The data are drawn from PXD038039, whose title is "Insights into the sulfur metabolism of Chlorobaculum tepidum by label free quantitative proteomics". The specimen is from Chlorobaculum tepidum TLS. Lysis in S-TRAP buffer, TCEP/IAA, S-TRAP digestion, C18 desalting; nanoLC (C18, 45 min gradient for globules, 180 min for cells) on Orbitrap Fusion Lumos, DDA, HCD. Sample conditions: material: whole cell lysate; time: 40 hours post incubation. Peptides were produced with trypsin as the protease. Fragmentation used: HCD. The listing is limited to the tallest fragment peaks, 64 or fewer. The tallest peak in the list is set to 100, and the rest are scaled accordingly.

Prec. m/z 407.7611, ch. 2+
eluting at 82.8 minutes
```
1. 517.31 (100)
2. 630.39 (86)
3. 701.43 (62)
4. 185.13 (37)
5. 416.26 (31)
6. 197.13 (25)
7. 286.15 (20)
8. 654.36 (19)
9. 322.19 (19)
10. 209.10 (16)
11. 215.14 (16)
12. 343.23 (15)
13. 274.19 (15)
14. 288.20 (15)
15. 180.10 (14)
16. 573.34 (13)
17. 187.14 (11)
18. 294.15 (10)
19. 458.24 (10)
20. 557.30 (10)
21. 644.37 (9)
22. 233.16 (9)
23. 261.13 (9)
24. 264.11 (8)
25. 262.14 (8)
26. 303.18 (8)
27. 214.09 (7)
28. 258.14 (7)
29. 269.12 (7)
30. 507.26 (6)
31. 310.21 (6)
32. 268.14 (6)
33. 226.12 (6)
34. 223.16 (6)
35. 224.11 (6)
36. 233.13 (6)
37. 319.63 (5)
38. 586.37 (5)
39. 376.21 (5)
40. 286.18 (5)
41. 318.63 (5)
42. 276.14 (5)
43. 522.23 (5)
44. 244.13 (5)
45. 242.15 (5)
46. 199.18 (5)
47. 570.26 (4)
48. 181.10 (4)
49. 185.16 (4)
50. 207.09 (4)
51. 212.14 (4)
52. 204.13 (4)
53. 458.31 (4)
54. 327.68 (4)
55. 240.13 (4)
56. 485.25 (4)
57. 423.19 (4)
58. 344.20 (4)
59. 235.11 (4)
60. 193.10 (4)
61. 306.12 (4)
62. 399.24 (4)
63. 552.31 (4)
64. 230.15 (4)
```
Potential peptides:
#1 LAITIQR	near certain, 99%
PTMs: none | Elemental formula: C36H67N11O10 | From protein: histidine kinase (CT1358, Q8KCQ5) | Organism: Chlorobaculum tepidum | Observed mass: 813.508 Da
Labelled peaks: b(2) at 185.13, internal-IT-CO at 187.14, internal-IT-H2O at 197.13, internal-IT at 215.14, internal-IQ at 242.15, y(2)-NH3 at 286.15, internal-AIT at 286.18, y(2) at 303.18, y(3)-NH3 at 399.24, y(3) at 416.26, y(4) at 517.31, y(5) at 630.39, y(6) at 701.43